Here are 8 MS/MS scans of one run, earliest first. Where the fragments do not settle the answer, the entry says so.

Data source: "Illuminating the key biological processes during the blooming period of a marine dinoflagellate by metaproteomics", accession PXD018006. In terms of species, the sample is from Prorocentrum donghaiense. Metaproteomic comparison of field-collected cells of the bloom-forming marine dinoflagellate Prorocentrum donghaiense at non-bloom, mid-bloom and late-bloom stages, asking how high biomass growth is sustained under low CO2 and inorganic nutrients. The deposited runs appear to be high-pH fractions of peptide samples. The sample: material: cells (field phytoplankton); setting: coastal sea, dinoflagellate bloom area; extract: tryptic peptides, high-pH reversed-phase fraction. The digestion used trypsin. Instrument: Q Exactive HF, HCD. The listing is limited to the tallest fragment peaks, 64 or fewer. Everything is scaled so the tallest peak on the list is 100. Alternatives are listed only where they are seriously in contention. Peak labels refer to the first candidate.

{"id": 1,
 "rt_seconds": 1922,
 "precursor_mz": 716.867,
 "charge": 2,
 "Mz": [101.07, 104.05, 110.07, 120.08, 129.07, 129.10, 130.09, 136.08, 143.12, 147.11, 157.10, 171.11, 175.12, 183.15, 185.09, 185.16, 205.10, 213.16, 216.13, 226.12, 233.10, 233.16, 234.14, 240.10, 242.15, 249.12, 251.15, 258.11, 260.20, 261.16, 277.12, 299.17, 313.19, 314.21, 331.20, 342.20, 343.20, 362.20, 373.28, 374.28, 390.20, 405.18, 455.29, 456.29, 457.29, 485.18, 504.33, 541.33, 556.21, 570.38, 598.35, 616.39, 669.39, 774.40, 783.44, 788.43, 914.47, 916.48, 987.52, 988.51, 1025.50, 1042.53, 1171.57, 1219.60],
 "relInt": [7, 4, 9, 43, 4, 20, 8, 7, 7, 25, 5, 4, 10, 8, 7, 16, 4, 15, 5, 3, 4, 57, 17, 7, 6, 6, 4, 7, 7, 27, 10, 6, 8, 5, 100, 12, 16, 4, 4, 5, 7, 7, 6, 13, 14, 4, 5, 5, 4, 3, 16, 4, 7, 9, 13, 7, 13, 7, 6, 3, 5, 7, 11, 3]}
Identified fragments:
* 147.11 = y1
* 234.14 = y2
* 331.20 = y3
* 541.33 = y5
* 598.35 = y6
* 669.39 = y7
* 783.44 = y8
* 914.47 = y9
* 1042.53 = y10
* 1171.57 = y11
* 261.16 = b2
* 390.20 = b3
* 129.10 = y1-H2O
* 130.09 = y1-NH3
* 216.13 = y2-H2O
* 313.19 = y3-H2O
* 1025.50 = y10-NH3
* 233.16 = a2
* 362.20 = a3
* 129.07 = int. AG
* 157.10 = int. PS-CO
* 185.09 = int. PS
* 226.12 = int. AGP
* 240.10 = int. EQ-H2O
* 249.12 = int. FE-CO
* 258.11 = int. EQ
* 277.12 = int. FE
* 405.18 = int. FEQ
* 101.07 = imm. Q
* 104.05 = imm. M
* 120.08 = imm. F
Interpretation: IFEQMNAGPIPSK picked at isotope +1
Chance of being right: 99%
PTMs: none | Calculated monoisotopic mass: 1430.7228 Da

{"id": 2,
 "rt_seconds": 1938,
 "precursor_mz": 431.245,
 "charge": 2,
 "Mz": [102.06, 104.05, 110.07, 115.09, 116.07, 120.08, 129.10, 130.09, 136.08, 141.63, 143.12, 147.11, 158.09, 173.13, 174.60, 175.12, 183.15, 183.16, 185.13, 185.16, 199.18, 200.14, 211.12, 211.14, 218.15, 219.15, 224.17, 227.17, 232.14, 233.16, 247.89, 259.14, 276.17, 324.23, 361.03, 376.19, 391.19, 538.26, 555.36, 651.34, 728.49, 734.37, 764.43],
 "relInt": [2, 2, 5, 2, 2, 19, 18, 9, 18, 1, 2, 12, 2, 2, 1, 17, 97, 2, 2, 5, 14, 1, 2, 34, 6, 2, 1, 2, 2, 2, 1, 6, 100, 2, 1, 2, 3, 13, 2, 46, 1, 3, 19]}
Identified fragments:
* 175.12 = y1
* 276.17 = y2
* 391.19 = y3
* 538.26 = y4
* 651.34 = y5
* 764.43 = y6
* 211.14 = b2
* 324.23 = b3
* 158.09 = y1-NH3
* 259.14 = y2-NH3
* 183.15 = a2
* 199.18 = int. II-CO
* 227.17 = int. II
* 376.19 = int. IFD
* 120.08 = imm. F
Interpretation: PIIFDTR
Chance of being right: 98%
PTMs: none | Calculated monoisotopic mass: 860.4756 Da

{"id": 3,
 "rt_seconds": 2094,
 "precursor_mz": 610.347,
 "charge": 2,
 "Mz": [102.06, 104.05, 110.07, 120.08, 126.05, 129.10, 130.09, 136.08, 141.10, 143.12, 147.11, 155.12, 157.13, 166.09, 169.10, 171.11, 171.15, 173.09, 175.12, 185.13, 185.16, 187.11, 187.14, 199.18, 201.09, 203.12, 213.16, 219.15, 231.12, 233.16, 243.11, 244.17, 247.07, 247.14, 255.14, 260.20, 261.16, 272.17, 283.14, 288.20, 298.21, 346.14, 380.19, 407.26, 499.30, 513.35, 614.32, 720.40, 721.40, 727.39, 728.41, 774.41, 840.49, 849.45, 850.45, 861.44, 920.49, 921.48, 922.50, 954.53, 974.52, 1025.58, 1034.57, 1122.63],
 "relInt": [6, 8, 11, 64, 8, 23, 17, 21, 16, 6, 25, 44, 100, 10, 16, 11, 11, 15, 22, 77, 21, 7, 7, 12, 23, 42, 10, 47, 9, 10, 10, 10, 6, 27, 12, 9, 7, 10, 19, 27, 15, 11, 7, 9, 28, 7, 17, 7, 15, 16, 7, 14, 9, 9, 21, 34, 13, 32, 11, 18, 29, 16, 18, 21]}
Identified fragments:
* 147.11 = y1
* 260.20 = y2
* 407.26 = y3
* 720.40 = y6
* 849.45 = y7
* 920.49 = y8
* 185.13 = b2
* 298.21 = b3
* 129.10 = y1-H2O
* 130.09 = y1-NH3
* 157.13 = a2
* 102.06 = imm. E
* 120.08 = imm. F
* 721.40 = y6 13C
* 850.45 = y7 13C
* 921.48 = y8 13C
Interpretation: ALLAENQAFLK picked at isotope +2
Chance of being right: 90%
PTMs: none | Calculated monoisotopic mass: 1216.6816 Da

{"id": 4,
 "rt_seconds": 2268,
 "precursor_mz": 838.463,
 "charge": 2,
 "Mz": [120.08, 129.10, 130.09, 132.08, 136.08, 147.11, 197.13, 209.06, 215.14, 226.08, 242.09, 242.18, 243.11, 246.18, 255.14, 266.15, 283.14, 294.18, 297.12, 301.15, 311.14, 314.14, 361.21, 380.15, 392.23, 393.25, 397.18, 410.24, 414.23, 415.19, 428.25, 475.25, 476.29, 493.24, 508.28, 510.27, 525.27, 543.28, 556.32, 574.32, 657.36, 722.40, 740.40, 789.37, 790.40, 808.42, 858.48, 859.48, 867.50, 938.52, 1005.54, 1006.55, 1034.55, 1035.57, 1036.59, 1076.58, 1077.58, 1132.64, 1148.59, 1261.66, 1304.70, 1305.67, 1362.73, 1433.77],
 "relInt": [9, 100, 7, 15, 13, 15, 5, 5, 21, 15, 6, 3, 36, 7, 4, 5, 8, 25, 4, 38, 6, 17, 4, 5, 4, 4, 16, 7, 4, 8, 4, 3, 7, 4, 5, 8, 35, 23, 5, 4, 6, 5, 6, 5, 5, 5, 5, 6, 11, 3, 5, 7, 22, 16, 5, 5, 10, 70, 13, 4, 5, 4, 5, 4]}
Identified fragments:
* 147.11 = y1
* 294.18 = y2
* 393.25 = y3
* 556.32 = y4
* 657.36 = y5
* 867.50 = y7
* 938.52 = y8
* 1132.64 = y10
* 1304.70 = y12
* 428.25 = b4
* 543.28 = b5
* 808.42 = b8
* 129.10 = y1-H2O
* 130.09 = y1-NH3
* 410.24 = b4-H2O
* 525.27 = b5-H2O
* 790.40 = b8-H2O
* 215.14 = a2
* 266.15 = int. PPA
* 301.15 = int. KGD
* 414.23 = int. IKGD
* 475.25 = int. PITY
* 476.29 = int. PPAPI
* 574.32 = int. PITYV
* 120.08 = imm. F
* 136.08 = imm. Y
Interpretation: EIKGDPPAPITYVFK picked at isotope +1
Chance of being right: 99%
PTMs: none | Calculated monoisotopic mass: 1673.9029 Da

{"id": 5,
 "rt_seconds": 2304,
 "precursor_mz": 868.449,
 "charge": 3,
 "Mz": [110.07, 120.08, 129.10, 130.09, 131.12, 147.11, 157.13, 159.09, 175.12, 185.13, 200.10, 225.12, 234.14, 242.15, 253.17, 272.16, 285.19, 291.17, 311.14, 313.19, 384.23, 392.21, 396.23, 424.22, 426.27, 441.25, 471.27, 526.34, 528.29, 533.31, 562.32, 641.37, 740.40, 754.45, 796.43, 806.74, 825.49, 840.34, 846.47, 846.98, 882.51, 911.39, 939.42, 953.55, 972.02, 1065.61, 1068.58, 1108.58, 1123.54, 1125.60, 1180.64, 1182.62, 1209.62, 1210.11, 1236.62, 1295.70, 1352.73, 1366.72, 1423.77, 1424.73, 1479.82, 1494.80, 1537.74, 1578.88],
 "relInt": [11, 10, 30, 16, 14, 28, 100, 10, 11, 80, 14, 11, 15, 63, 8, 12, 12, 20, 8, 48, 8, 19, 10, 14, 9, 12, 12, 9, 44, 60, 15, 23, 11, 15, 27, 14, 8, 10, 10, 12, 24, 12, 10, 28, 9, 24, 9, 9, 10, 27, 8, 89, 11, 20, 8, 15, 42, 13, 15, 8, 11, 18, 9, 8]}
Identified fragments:
* 147.11 = y1
* 234.14 = y2
* 291.17 = y3
* 392.21 = y4
* 562.32 = y6
* 796.43 = y8
* 1065.61 = y10
* 533.31 = y10++
* 1180.64 = y11
* 1366.72 = y12
* 1479.82 = y13
* 740.40 = y13++
* 1578.88 = y14
* 846.47 = y15++
* 972.02 = y17++
* 1108.58 = y20++
* 1209.62 = y22++
* 806.74 = y22+++
* 185.13 = b2
* 272.16 = b3
* 911.39 = b9
* 1123.54 = b11
* 1236.62 = b12
* 1537.74 = b14
* 129.10 = y1-H2O
* 130.09 = y1-NH3
* 157.13 = a2
* 110.07 = imm. H
* 159.09 = imm. W
* 846.98 = y15++ 13C
Interpretation: LASDGTDNHLVLWDLRPHGLTGSK picked at isotope +1
Chance of being right: 99%
PTMs: none | Calculated monoisotopic mass: 2601.3299 Da

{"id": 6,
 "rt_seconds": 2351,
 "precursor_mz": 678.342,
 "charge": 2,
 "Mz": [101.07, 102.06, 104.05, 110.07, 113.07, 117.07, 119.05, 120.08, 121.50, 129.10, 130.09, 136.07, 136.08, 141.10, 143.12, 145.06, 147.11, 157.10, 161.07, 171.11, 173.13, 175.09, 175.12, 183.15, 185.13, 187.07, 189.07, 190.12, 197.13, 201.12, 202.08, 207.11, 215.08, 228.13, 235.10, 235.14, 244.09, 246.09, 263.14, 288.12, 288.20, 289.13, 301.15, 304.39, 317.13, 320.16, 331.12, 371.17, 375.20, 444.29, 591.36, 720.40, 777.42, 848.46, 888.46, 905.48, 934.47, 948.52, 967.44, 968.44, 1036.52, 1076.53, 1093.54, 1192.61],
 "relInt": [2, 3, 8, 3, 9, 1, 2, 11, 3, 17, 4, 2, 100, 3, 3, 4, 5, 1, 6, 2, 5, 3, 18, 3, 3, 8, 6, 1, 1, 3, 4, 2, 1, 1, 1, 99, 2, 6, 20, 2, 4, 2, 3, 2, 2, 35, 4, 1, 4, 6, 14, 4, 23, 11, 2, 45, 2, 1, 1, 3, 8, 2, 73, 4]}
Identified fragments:
* 288.20 = y2
* 444.29 = y4
* 591.36 = y5
* 720.40 = y6
* 777.42 = y7
* 848.46 = y8
* 905.48 = y9
* 1036.52 = y10
* 1093.54 = y11
* 1192.61 = y12
* 263.14 = b2
* 320.16 = b3
* 888.46 = y9-NH3
* 235.14 = a2
* 129.10 = int. VG-CO
* 157.10 = int. VG
* 161.07 = int. GM-CO
* 187.07 = int. GE
* 189.07 = int. GM
* 246.09 = int. GMG
* 317.13 = int. GMGA
* 102.06 = imm. E
* 104.05 = imm. M
* 120.08 = imm. F
* 136.08 = imm. Y
Interpretation: YVGMGAGEFGVVR[Methyl]
Chance of being right: 30%

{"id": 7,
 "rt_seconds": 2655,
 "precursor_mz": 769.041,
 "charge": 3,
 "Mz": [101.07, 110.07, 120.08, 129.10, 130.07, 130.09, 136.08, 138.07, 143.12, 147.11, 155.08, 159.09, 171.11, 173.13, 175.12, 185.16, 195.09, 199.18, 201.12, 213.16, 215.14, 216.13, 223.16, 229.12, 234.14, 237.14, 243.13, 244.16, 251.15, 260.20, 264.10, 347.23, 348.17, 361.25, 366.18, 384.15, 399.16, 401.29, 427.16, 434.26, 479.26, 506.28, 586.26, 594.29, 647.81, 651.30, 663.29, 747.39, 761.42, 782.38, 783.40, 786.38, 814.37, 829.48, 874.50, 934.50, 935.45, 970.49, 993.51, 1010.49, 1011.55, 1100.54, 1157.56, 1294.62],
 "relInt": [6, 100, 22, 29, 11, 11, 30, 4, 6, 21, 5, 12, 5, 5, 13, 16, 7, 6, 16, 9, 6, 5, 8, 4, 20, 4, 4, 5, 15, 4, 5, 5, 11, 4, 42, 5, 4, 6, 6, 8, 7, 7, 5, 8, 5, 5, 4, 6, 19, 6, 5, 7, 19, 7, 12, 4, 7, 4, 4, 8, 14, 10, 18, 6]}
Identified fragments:
* 147.11 = y1
* 234.14 = y2
* 347.23 = y3
* 434.26 = y4
* 783.40 = y6
* 1100.54 = y9
* 1157.56 = y10
* 1294.62 = y11
* 647.81 = y11++
* 229.12 = b2
* 366.18 = b3
* 479.26 = b4
* 594.29 = b5
* 651.30 = b6
* 814.37 = b7
* 1010.49 = b9
* 129.10 = y1-H2O
* 130.09 = y1-NH3
* 216.13 = y2-H2O
* 348.17 = b3-H2O
* 201.12 = a2
* 786.38 = a7
* 155.08 = int. GP
* 195.09 = int. HG
* 223.16 = int. LH-CO
* 237.14 = int. VH
* 251.15 = int. LH
* 110.07 = imm. H
* 136.08 = imm. Y
* 159.09 = imm. W
Interpretation: DLHLDGYPVHGPGYYWSLSK picked at isotope +1
Chance of being right: 99%
PTMs: none | Calculated monoisotopic mass: 2303.1011 Da

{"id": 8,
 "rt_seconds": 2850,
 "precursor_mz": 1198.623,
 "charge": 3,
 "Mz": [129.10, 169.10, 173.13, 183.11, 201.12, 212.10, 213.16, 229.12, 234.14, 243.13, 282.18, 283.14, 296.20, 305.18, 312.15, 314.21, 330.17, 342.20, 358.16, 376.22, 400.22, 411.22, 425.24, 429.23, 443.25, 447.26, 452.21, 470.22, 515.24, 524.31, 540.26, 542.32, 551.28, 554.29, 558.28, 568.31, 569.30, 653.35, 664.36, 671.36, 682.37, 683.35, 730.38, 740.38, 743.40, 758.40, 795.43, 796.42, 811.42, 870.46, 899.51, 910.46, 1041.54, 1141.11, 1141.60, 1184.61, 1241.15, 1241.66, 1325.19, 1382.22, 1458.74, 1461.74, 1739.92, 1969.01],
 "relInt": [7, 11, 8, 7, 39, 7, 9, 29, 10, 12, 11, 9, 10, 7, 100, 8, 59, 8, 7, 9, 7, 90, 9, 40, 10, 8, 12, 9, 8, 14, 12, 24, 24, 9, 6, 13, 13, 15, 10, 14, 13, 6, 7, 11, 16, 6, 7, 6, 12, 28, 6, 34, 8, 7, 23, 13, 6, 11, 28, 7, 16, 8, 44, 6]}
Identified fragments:
* 234.14 = y2
* 305.18 = y3
* 376.22 = y4
* 447.26 = y5
* 743.40 = y9
* 899.51 = y10
* 1141.60 = y12
* 664.36 = y14++
* 1458.74 = y15
* 1739.92 = y18
* 870.46 = y18++
* 1969.01 = y20
* 1041.54 = y21++
* 1184.61 = y24++
* 1241.15 = y25++
* 1325.19 = y27++
* 1382.22 = y28++
* 229.12 = b2
* 330.17 = b3
* 429.23 = b4
* 542.32 = b5
* 671.36 = b6
* 758.40 = b7
* 129.10 = y1-H2O
* 312.15 = b3-H2O
* 411.22 = b4-H2O
* 524.31 = b5-H2O
* 653.35 = b6-H2O
* 740.38 = b7-H2O
* 811.42 = b8-H2O
* 201.12 = a2
* 169.10 = int. PA
* 212.10 = int. NP
* 213.16 = int. VL
* 243.13 = int. LE
* 282.18 = int. PAL
* 283.14 = int. ANP
* 296.20 = int. LTV-H2O
* 314.21 = int. LTV
* 342.20 = int. VLE
* 400.22 = int. LSAQ
* 443.25 = int. TVLE
* 568.31 = int. PALSAQ
* 1241.66 = y25++ 13C
Interpretation: DLTVLESANPALSAQLNDPAIMSVNQRPAGAAAASK picked at isotope +2
Chance of being right: 95%
PTMs: none | Calculated monoisotopic mass: 3590.8363 Da